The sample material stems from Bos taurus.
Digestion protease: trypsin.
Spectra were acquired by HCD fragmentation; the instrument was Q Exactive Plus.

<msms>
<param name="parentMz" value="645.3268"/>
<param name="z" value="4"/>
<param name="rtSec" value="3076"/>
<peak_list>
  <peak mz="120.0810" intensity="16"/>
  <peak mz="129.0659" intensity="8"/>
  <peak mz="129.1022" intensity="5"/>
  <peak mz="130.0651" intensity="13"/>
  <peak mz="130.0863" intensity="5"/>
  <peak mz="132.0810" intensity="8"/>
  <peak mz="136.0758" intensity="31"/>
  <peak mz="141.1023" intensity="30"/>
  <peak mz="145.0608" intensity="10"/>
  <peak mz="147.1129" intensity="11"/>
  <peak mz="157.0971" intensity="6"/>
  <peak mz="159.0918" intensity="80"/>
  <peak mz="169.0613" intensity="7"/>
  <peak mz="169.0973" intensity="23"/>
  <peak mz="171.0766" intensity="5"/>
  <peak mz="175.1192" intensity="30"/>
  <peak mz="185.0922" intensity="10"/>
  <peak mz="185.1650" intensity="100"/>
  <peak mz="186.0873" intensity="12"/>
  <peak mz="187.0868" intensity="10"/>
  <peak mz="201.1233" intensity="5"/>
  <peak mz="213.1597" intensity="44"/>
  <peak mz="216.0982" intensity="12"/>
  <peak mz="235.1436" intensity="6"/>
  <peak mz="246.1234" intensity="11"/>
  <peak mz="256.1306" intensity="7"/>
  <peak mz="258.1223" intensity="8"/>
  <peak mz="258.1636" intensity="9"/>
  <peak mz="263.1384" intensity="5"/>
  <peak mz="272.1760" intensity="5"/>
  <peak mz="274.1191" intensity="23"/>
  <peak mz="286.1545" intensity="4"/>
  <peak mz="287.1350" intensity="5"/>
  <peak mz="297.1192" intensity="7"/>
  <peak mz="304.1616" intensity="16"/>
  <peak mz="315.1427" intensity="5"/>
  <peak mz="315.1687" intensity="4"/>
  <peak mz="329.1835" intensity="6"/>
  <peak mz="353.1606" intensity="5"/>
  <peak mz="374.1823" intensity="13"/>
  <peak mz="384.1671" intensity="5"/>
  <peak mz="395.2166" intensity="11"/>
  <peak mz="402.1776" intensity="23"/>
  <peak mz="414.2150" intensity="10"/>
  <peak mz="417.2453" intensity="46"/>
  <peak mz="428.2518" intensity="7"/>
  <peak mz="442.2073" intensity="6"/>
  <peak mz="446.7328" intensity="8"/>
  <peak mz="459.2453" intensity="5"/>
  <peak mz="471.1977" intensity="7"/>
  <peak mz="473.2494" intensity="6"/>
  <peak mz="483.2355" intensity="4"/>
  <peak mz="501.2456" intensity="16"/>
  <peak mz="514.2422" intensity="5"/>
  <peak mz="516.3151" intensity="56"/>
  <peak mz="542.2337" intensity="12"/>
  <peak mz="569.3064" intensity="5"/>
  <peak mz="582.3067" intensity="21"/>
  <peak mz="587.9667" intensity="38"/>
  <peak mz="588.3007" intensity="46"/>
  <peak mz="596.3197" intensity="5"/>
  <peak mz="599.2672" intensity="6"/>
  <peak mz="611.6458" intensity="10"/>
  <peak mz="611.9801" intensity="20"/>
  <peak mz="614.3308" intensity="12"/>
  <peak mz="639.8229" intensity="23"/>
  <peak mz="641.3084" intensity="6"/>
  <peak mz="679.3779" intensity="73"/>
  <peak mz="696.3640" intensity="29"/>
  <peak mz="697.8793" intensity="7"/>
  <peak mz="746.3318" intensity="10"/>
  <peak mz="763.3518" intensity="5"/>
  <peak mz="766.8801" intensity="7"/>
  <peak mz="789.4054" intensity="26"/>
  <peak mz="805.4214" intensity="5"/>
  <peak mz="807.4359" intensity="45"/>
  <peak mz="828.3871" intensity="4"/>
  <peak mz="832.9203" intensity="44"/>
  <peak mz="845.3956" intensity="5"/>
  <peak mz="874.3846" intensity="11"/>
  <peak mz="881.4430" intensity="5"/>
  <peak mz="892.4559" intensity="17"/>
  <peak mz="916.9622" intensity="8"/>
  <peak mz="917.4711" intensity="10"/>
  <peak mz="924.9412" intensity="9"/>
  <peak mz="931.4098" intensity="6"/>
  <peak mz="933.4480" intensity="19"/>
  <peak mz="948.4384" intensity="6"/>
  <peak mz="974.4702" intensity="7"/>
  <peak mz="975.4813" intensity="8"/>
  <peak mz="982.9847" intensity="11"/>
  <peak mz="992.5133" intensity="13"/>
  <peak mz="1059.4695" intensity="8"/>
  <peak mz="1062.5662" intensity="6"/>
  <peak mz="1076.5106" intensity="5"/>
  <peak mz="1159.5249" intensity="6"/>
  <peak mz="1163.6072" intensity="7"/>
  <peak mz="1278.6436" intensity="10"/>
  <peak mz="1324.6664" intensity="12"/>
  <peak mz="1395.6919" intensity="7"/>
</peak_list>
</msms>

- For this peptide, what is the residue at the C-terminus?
  Residue: arginine (R).

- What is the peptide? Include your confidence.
  VLSGAWVGFEHAGFQGQQYVLER [99%]

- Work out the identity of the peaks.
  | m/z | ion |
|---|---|
| 120.0810 | immonium F |
| 129.0659 | GA internal |
| 129.1022 | VG-CO internal |
| 136.0758 | immonium Y |
| 145.0608 | SG internal |
| 157.0971 | VG internal |
| 159.0918 | immonium W |
| 175.1192 | y1 |
| 185.1650 | a2 |
| 186.0873 | QG internal |
| 201.1233 | LS internal |
| 213.1597 | b2 |
| 216.0982 | SGA internal |
| 235.1436 | YV-CO internal |
| 258.1223 | AW internal |
| 263.1384 | YV internal |
| 286.1545 | y2-H2O |
| 287.1350 | y2-NH3 |
| 304.1616 | y2 |
| 315.1427 | GAW internal |
| 329.1835 | LSGA internal |
| 395.2166 | y6-H2O 2+ |
| 402.1776 | SGAW internal |
| 414.2150 | GAWV internal |
| 417.2453 | y3 |
| 428.2518 | b5 |
| 442.2073 | QGQQ internal |
| 459.2453 | y7-H2O 2+ |
| 471.1977 | GFEH internal |
| 516.3151 | y4 |
| 596.3197 | b6-H2O |
| 614.3308 | b6 |
| 679.3779 | y5 |
| 766.8801 | y13 2+ |
| 807.4359 | y6 |
| 924.9412 | y16-NH3 2+ |
| 933.4480 | y16 2+ |
| 974.4702 | y17-NH3 2+ |
| 975.4813 | y8-NH3 |
| 982.9847 | y17 2+ |
| 992.5133 | y8 |
| 1324.6664 | y11 |
| 1395.6919 | y12 |

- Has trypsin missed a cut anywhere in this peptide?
  There are none.

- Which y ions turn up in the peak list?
  y1, y2, y3, y4, y5, y6, y8, y11, y12, y13, y16 and y17.